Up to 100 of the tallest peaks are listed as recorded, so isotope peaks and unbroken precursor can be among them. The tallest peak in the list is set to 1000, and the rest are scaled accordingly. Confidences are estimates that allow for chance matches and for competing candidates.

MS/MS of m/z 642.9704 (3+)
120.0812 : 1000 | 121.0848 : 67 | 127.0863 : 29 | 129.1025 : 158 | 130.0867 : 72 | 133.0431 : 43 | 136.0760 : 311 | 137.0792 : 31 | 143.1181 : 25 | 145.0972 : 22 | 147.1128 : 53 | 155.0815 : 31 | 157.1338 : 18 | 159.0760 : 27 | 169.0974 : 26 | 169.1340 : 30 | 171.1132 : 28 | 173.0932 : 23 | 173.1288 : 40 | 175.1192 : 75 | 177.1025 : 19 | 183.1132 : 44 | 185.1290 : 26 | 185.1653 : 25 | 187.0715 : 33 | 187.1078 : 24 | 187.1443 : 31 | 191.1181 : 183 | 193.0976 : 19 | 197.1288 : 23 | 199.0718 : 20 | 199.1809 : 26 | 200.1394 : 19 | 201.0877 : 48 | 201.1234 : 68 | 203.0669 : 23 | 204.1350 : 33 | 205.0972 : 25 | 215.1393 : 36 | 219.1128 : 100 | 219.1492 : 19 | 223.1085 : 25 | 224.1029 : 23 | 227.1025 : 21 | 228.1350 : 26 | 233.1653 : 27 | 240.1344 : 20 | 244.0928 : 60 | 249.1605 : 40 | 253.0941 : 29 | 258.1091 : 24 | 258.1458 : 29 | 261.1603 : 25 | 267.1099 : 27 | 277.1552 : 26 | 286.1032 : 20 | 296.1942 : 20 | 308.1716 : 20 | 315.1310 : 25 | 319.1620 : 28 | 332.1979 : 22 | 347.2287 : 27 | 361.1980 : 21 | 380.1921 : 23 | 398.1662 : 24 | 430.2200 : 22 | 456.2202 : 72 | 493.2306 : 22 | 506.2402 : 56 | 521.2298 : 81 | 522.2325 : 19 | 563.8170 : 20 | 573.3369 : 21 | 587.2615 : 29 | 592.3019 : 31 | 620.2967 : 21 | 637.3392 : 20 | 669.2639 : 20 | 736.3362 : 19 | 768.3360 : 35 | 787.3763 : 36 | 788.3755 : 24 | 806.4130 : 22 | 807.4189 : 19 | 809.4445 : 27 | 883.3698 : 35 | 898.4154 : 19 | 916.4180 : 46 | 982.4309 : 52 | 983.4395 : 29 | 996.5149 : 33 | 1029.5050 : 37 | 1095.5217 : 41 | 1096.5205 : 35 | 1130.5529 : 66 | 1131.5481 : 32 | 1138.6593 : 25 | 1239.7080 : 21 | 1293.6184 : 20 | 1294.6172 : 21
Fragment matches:
  147.11 y1+ +K
  204.14 y2+ +G
  319.16 y3+ +D
  456.22 y4+ +H
  587.26 y5+ +M
  787.38 y7+ +SL
  916.42 y8+ +E
  1029.51 y9+ +I
  1130.55 y10+ +T
  1293.62 y11+ +Y
  219.11 b2+ +FA
  129.10 y1-H2O+
  130.09 y1-NH3+
  187.11 y2-NH3+
  898.42 y8-H2O+
  191.12 a2+
  145.10 int. AT-CO
  155.08 int. AT-H2O
  159.08 int. GE-CO
  173.09 int. AT
  173.13 int. SL-CO
  183.11 int. SL-H2O
  187.07 int. GE
  187.14 int. TI-CO
  197.13 int. TI-H2O
  201.09 int. EA
  201.12 int. SL
  215.14 int. TI
  244.09 int. GGE
  253.09 int. HD
  258.11 int. GEA
  315.13 int. AGGE
  120.08 immonium F
  136.08 immonium Y
  121.08 immonium F isotope
  137.08 immonium Y isotope
  788.38 y7+ isotope
  1131.55 y10+ isotope
  1294.62 y11+ isotope
What it could be:
1) FAGGEATYTIESLMHDGK	99%
Elemental formula: C84H127N21O29S
Calculated mass: 1925.8829 Da
Precursor error: +3.3 ppm
Measured neutral mass: 1925.889 Da
Order not fixed by the main ion series: F1-A2, G3-T7, S12-L13

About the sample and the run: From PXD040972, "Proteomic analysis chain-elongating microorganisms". Sample conditions: organism: Clostridium kluyveri-dominated enrichment culture; material: cell pellet; medium: mineral medium. Proteolytic enzyme: trypsin. Which instrument and fragmentation? Q Exactive and HCD.